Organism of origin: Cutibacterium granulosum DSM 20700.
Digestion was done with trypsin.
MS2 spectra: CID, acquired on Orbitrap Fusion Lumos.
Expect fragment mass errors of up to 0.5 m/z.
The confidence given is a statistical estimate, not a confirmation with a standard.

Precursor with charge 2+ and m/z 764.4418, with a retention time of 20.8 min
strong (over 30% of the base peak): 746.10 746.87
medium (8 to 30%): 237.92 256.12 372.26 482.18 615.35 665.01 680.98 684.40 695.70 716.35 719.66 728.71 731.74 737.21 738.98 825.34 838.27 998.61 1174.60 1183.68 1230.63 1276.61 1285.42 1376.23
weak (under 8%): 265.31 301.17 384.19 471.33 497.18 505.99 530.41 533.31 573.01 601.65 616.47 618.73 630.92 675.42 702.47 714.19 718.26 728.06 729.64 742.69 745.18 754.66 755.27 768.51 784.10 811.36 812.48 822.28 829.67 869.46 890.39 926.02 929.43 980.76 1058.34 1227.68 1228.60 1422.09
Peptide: AKVTAEVLGETKGPK
Confidence in the match: 0.99
Formula: C67H118N18O22; Calculated mass: 1526.8668 Da; Error: +1.5 ppm; Bond coverage: 8 of 14; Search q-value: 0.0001; Observed mass: 1526.869 Da
Matched peaks: y3 at 301.17 | y5 at 530.41 | y7 at 716.35 | y8 at 829.67 | y12 2+ at 615.35 | y13 2+ at 665.01 | b5 at 471.33 | b9 at 869.46 | b10 at 998.61 | b12 at 1227.68 | y8-H2O at 811.36 | a4 at 372.26